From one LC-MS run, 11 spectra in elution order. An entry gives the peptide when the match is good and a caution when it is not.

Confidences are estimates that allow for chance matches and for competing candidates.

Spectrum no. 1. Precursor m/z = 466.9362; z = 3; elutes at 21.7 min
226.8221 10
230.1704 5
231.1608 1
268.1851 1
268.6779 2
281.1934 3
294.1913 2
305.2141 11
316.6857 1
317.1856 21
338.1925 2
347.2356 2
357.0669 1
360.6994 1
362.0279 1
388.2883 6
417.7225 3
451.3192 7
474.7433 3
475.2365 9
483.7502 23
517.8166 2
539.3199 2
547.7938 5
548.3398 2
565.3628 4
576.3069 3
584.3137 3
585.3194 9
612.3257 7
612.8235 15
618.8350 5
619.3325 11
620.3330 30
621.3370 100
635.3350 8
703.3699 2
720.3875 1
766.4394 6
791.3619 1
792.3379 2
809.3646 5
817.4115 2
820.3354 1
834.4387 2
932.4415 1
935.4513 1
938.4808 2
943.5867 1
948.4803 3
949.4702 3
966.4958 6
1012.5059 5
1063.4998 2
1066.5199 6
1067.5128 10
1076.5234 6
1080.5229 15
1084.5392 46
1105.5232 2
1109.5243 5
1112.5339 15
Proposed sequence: [TMTpro]-RGDSNNK[TMTpro] - uncertain
Measured neutral mass: 1397.787 Da
Explained peaks: b3²⁺ 317.1856, intact tag 305.2141, y1 451.3192, y4 766.4394, y2 565.3628, b5²⁺ 417.7225, b6 948.4803, b6²⁺ 474.7433, b5 834.4387, b4-NH3 703.3699, b5-NH3 817.4115, y6 938.4808, y2-NH3 548.3398, b1²⁺ 231.1608, b4²⁺ 360.6994, b4 720.3875

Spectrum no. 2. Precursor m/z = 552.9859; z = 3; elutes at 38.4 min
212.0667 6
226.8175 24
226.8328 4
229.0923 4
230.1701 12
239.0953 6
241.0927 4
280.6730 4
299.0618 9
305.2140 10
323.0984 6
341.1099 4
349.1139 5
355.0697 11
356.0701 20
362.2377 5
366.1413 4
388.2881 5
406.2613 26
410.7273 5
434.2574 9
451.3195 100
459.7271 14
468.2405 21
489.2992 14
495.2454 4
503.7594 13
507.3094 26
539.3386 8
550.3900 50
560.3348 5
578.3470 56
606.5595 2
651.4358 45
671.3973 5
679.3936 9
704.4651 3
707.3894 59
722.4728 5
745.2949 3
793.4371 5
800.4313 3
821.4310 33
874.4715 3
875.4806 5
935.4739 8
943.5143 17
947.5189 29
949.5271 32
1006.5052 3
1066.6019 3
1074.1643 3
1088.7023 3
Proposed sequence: [TMTpro]-TTAQ[Deamidated]NNATVK[TMTpro] - secure
Elemental formula: C58[13C]14H123N15[15N]4O24
Precursor error: +1.2 ppm
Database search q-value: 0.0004
Measured neutral mass: 1655.936 Da
Explained peaks: y1 451.3195, b4 707.3894, b3 578.3470, y2 550.3900, y3 651.4358, b5 821.4310, b2 507.3094, b1 406.2613, b2-H2O 489.2992, intact tag 305.2140, a4 679.3936, b6 935.4739, y4 722.4728, a5 793.4371, b3-H2O 560.3348, internal NN 229.0923, y4-H2O 704.4651, b7 1006.5052

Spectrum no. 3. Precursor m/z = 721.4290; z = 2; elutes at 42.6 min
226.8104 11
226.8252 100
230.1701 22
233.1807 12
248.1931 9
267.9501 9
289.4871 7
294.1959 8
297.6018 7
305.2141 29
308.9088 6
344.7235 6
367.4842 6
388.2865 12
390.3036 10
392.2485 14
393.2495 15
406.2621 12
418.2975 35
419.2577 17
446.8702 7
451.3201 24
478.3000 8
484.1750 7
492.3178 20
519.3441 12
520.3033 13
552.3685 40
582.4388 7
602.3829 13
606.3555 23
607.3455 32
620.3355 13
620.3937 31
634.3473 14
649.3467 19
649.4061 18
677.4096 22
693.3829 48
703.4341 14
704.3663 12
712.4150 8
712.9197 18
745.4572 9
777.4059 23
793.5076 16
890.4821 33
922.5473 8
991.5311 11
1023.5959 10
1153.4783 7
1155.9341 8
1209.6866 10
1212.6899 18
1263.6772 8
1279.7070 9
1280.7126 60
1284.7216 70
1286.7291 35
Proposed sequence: [TMTpro]-NTQ[Deamidated]QITK[TMTpro] - secure
Elemental formula: C50[13C]14H110N12[15N]4O20
Precursor error: +0.1 ppm
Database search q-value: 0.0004
Measured neutral mass: 1440.843 Da
Explained peaks: y2 552.3685, b5 890.4821, intact tag 305.2141, y1 451.3201, b4 777.4059, a2 492.3178, b3 649.3467, prec-NH3²⁺ 712.9197, b1 419.2577, y4 793.5076, b2 520.3033, b6 991.5311, y6 1023.5959, prec-H2O²⁺ 712.4150, y5 922.5473

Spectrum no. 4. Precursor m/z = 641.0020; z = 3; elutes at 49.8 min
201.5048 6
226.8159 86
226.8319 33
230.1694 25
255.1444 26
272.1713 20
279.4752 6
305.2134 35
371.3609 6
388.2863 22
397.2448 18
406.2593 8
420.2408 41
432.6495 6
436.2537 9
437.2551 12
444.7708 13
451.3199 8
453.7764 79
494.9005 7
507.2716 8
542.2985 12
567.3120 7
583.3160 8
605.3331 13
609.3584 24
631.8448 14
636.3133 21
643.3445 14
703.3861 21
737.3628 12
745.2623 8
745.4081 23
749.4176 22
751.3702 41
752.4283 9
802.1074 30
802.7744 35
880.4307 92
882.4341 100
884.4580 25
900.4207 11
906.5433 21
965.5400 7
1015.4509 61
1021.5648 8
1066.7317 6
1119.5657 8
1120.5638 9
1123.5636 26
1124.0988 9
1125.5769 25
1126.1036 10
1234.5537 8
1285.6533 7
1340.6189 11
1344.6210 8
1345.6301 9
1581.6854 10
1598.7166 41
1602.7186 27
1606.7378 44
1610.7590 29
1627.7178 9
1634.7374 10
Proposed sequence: [TMTpro]-DSETYDW[Oxidation]K[TMTpro]PR - favoured
Measured neutral mass: 1919.984 Da
Explained peaks: y4²⁺ 453.7764, b6 1015.4509, b1 420.2408, intact tag 305.2134, y2-NH3 255.1444, y4 906.5433, b3 636.3133, y2 272.1713, y7²⁺ 643.3445, b4 737.3628, b5 900.4207, b2 507.2716, y5 1021.5648

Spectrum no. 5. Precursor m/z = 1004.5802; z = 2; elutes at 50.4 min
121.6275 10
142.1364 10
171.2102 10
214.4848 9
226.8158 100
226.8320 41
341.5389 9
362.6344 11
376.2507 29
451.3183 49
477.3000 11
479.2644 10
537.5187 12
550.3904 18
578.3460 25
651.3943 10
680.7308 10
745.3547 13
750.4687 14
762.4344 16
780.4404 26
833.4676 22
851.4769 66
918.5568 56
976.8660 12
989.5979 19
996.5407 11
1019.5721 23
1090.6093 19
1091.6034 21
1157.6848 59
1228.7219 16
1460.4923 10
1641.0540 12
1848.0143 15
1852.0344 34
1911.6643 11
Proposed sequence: [TMTpro]-ATTTTAPAAPAAEVK[TMTpro] - secure
Elemental formula: C76[13C]14H152N18[15N]4O28
Precursor error: -1.9 ppm
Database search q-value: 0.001
Measured neutral mass: 2007.146 Da
Explained peaks: b6 851.4769, y9 1157.6848, y6 918.5568, y1 451.3183, b1 376.2507, b5 780.4404, b3 578.3460, b8 1019.5721, b6-H2O 833.4676, b9+i 1091.6034, b9 1090.6093, y7 989.5979, y2 550.3904, b5-H2O 762.4344, y10 1228.7219, y4 750.4687, b2 477.3000, internal PAAPAA 479.2644

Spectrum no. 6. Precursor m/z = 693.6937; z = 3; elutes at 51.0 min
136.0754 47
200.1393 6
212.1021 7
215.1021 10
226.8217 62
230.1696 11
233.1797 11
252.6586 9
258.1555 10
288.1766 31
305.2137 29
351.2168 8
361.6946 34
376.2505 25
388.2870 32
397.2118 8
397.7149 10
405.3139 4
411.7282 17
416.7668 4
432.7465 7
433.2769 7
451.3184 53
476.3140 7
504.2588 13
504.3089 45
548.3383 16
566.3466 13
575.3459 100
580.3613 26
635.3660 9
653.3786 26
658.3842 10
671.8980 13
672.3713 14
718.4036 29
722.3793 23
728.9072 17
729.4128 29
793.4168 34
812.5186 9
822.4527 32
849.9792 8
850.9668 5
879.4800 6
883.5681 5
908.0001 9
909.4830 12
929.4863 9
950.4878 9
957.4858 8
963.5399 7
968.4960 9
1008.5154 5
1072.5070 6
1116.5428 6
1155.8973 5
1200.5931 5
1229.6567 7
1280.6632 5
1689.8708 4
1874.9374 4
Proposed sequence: [TMTpro]-QVADYSM[Oxidation]PNVSDK[TMTpro] selected as M+1 - probable / [TMTpro]-QAVDYSM[Oxidation]PNVSDK[TMTpro] selected as M+1 - outside chance
Elemental formula: C77[13C]14H146N18[15N]4O30S
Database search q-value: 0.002
Measured neutral mass: 2078.059 Da (M+1 peak)
Explained peaks, taking the likeliest candidate: y1 451.3184, immonium Y 136.0754, b4 718.4036, intact tag 305.2137, y3 653.3786, y2-H2O 548.3383, y2 566.3466, y3-H2O 635.3660, b6-H2O 950.4878, b6 968.4960, y6 963.5399, b1 433.2769

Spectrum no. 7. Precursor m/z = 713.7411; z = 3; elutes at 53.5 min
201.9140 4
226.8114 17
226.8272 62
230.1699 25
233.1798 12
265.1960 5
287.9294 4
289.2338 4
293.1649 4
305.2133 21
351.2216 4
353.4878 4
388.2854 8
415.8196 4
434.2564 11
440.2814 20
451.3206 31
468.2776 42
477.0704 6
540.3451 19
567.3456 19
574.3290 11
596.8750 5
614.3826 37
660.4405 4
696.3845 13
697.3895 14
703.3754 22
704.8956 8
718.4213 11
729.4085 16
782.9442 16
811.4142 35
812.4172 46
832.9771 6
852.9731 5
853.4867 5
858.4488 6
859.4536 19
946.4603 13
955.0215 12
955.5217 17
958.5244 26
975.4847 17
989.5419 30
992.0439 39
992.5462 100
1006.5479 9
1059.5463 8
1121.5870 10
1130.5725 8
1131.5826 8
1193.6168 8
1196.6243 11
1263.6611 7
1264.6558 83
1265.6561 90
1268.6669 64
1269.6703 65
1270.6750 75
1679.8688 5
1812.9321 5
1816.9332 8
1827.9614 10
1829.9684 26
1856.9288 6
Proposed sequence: [TMTpro]-EAAK[TMTpro]ALGADEVVNSR selected as M+1 - favoured
Measured neutral mass: 2138.201 Da (M+1 peak)
Explained peaks: y6 703.3754, intact tag 305.2133, b5²⁺ 540.3451, b10²⁺ 782.9442, y9 946.4603, b9²⁺ 718.4213, b1 434.2564, y5 574.3290, y11+i 1131.5826, y10 1059.5463, y11 1130.5725, b6²⁺ 596.8750, y14²⁺ 852.9731

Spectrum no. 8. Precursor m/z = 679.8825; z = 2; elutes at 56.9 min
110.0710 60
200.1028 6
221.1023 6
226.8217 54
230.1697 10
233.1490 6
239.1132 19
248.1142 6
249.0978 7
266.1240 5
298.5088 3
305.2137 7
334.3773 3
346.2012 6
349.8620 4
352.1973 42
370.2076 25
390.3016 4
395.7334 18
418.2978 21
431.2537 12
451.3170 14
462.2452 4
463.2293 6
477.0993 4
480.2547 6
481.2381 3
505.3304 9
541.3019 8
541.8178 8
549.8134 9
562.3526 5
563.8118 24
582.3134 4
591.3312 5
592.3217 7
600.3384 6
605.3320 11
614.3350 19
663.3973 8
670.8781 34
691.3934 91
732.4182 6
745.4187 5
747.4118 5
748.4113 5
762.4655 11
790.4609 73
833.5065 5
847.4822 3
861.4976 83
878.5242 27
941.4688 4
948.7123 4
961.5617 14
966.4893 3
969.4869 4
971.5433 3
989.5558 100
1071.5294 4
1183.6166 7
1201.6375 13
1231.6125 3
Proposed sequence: [TMTpro]-LSGEVAQHTL - secure
Elemental formula: C53[13C]7H100N14[15N]2O19
Precursor error: -1.6 ppm
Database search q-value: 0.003
Measured neutral mass: 1357.750 Da
Explained peaks: b7 989.5558, b4 691.3934, b6 861.4976, b5 790.4609, immonium H 110.0710, y3-H2O 352.1973, prec-H2O²⁺ 670.8781, y3 370.2076, b8²⁺ 563.8118, b1 418.2978, b9²⁺ 614.3350, internal HT 239.1132, a7 961.5617, b9-H2O²⁺ 605.3320, a5 762.4655, b2 505.3304, a4 663.3973, intact tag 305.2137, y4-H2O 480.2547, internal HT-H2O 221.1023, internal AQ 200.1028, y2 233.1490, internal QH 266.1240, b3 562.3526, a6 833.5065, a1 390.3016, y9 941.4688, y4-NH3 481.2381, b7-H2O 971.5433

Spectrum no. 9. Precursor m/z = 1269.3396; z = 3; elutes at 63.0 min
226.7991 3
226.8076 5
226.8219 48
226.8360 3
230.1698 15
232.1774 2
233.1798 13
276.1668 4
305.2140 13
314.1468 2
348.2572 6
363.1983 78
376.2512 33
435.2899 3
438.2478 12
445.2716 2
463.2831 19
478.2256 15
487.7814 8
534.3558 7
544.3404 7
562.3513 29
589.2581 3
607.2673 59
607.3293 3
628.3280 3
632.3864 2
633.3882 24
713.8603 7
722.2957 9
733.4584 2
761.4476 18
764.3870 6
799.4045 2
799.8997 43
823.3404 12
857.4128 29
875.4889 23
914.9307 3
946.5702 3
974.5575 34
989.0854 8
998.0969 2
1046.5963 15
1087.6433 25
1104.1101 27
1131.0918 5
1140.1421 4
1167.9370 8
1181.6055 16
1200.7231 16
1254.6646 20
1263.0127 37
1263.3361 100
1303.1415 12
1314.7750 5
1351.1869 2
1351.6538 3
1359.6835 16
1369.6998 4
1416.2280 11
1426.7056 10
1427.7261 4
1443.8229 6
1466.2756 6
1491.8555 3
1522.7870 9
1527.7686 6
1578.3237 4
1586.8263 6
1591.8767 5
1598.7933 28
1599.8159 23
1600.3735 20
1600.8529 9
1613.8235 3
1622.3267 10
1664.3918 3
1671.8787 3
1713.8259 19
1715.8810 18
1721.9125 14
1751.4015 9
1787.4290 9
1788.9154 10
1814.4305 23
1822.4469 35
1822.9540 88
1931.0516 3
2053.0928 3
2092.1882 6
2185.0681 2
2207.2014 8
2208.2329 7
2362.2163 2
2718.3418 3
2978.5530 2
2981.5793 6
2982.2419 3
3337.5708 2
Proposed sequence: [TMTpro]-ASVAQNVILNETK[TMTpro]DDATGNK[TMTpro]TDEDSTR selected as M+1 - secure
Elemental formula: C140[13C]21H269N39[15N]6O59
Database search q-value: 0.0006
Measured neutral mass: 3804.997 Da (M+1 peak)
Explained peaks: prec-NH3³⁺ 1263.3361, y3 363.1983, y5 607.2673, y12²⁺ 799.8997, prec-H2O³⁺ 1263.0127, b7 974.5575, b1 376.2512, b3 562.3513, y13²⁺ 857.4128, y12 1598.7933, b15²⁺ 1104.1101, b8 1087.6433, b4 633.3882, b6 875.4889, b2 463.2831, y13 1713.8259, b5 761.4476, y16²⁺ 1181.6055, b9 1200.7231, y19²⁺ 1359.6835, b14²⁺ 1046.5963, y4 478.2256, b24²⁺ 1721.9125, intact tag 305.2140, y7 823.3404, y18²⁺ 1303.1415, y20²⁺ 1416.2280, y10 1426.7056, y24²⁺ 1622.3267, y22²⁺ 1522.7870, y6 722.2957, b13²⁺ 989.0854, b15 2207.2014, a3 534.3558, y10²⁺ 713.8603, b3-H2O 544.3404, b14 2092.1882, b11 1443.8229, y11 1527.7686, y23²⁺ 1586.8263, a1 348.2572, y11²⁺ 764.3870, b10 1314.7750, y15²⁺ 1131.0918, y2 276.1668, y9 1369.6998, y25²⁺ 1671.8787, b20²⁺ 1491.8555, y24-NH3²⁺ 1613.8235, y14²⁺ 914.9307, b23²⁺ 1664.3918, a7 946.5702, y5-H2O 589.2581, y8²⁺ 628.3280, a2 435.2899, y19 2718.3418, b2-H2O 445.2716, y19-NH3²⁺ 1351.1869, y16 2362.2163, internal AQN 314.1468

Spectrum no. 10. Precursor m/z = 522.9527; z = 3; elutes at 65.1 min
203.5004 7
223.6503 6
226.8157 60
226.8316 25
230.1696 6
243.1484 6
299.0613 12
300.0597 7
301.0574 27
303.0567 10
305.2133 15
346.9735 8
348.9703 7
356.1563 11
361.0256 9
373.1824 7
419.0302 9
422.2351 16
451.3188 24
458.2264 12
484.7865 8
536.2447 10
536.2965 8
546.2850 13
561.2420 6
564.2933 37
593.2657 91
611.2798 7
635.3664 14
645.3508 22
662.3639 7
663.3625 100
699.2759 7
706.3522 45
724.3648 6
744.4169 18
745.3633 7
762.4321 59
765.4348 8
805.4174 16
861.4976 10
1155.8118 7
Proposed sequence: [TMTpro]-DGSVVVLGYTD[Dehydrated]R - uncertain / [TMTpro]-DGSVVVLGYT[Dehydrated]DR - outside chance
Measured neutral mass: 1565.836 Da
Explained peaks, taking the likeliest candidate: b4 663.3625, y5 593.2657, b5 762.4321, y6 706.3522, b3 564.2933, b4-H2O 645.3508, b5-H2O 744.4169, y7 805.4174, intact tag 305.2133, a4 635.3664, b3-H2O 546.2850, y3-NH3 356.1563, b6 861.4976, y4 536.2447, a3 536.2965, y3 373.1824

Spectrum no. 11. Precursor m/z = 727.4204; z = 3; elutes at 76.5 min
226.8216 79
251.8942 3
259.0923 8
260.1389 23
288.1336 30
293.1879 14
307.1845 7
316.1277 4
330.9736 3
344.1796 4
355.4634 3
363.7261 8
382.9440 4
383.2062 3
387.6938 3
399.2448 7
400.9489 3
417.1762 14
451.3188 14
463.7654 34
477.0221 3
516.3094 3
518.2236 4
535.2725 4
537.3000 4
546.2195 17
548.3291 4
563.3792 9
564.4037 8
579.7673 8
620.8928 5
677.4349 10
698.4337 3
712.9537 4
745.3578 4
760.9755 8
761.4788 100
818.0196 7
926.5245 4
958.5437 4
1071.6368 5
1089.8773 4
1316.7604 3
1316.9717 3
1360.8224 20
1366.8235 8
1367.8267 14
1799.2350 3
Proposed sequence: TWEEIPALDK[TMTpro]ELK[TMTpro] - secure
Elemental formula: C88[13C]14H164N18[15N]4O29
Precursor error: +0.4 ppm
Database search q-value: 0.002
Measured neutral mass: 2179.239 Da
Explained peaks: y8²⁺ 761.4788, b2 288.1336, a2 260.1389, b4 546.2195, b3 417.1762, y1 451.3188, y6²⁺ 677.4349, y4²⁺ 563.3792, y2 564.4037, internal EE 259.0923, y9²⁺ 818.0196, y5²⁺ 620.8928, internal WE 316.1277, y7²⁺ 712.9537, a4 518.2236

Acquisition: Enzyme used for proteolysis: trypsin. The instrument used was Orbitrap Fusion Lumos.